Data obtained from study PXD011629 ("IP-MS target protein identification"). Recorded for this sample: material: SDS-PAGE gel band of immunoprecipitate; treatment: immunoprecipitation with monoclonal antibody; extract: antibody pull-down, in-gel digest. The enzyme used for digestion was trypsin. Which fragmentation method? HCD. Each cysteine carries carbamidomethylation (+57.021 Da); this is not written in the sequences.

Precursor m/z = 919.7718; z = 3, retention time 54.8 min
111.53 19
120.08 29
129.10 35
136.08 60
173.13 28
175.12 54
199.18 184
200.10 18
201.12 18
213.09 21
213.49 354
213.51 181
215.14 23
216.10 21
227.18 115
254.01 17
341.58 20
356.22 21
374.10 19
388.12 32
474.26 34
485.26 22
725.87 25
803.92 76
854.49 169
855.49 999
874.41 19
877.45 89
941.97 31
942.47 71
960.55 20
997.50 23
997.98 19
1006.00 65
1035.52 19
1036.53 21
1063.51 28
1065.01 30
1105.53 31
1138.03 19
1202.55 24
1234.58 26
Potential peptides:
- LLEEM(ox)DQEFGVSTLVEEEFGQRR - 0.90
Calculated mass: 2756.2963 Da
Mass error: -1.0 ppm
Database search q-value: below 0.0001
From protein: U4/U6.U5 tri-snRNP-associated protein 1 (SART1, O43290)
Residues: 223-245
Taxon: Homo sapiens
Observed mass: 2756.294 Da
Marked peaks: a2 (199.18) | b2 (227.18) | y15++ (877.45) | y14++ (803.92) | y17++ (1006.00) | y1 (175.12) | y16++ (941.97) | imm F (120.08) | y18++ (1063.51) | y12++ (725.87) | b4 (485.26) | b3 (356.22)